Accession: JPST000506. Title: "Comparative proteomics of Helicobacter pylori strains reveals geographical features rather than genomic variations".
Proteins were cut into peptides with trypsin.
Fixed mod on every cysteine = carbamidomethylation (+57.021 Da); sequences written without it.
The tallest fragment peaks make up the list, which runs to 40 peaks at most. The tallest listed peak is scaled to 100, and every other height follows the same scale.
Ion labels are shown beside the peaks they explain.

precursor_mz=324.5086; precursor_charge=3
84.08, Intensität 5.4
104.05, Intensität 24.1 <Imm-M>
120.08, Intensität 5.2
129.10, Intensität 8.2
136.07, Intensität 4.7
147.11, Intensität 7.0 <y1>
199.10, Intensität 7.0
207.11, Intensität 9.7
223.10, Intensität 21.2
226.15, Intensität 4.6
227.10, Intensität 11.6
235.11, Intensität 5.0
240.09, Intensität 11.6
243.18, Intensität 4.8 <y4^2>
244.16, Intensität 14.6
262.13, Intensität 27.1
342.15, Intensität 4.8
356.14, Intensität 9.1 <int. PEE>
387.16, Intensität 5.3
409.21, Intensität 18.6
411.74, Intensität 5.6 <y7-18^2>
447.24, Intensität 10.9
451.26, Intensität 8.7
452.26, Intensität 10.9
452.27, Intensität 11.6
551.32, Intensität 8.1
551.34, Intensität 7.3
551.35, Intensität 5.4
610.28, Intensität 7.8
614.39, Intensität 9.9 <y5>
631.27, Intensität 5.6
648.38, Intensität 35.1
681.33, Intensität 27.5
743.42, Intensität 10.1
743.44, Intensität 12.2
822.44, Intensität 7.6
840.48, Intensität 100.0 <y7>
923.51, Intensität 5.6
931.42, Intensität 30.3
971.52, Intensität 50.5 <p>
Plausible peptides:
- MPEELKPK | near certain, 98%
PTMs: none | Formula: C43H74N10O13S | Calculated monoisotopic mass: 970.5158 Da | Precursor error: -12.1 ppm | Precursor neutral mass: 970.504 Da